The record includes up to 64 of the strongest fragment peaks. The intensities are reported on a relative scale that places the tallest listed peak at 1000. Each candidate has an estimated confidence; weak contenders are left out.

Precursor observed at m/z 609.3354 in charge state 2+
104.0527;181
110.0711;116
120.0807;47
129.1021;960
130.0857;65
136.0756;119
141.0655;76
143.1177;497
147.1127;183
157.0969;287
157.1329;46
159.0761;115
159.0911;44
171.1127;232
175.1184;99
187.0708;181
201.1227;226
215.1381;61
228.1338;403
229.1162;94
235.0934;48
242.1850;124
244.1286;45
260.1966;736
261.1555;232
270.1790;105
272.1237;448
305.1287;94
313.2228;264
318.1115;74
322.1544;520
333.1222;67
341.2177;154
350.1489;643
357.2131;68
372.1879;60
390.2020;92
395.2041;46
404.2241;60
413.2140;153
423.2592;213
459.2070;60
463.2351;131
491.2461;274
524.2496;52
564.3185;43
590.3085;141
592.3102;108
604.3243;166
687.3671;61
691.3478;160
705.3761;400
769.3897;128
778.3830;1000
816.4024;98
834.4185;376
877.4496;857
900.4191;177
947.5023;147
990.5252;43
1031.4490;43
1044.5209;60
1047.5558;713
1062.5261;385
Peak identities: {"y(1) +R": 175.12, "y(3) +TQ": 404.22, "y(4) +W": 590.31, "y(5) +T": 691.35, "y(6) +S": 778.38, "y(7) +V": 877.45, "y(8) +L": 990.53, "y(9) +G": 1047.56, "b(2) +AV": 171.11, "b(3) +G": 228.13, "b(4) +L": 341.22, "a(2)": 143.12, "a(4)": 313.22, "int VGL": 270.18, "int GLVS": 357.21, "immonium W": 159.09}
Peptide: AVGLVSTWTQR
Posterior probability: 0.99
Theoretical neutral mass: 1216.6564 Da
Matched intensity: 35%
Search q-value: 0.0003
Precursor neutral mass: 1216.656 Da
Order not shown by the fragments: A1-V2, T9-Q10

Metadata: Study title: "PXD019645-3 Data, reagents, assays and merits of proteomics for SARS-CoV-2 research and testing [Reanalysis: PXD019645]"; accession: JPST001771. Recorded for this sample: material: cells. Proteolysis: trypsin. Instrument used: Orbitrap Fusion Lumos.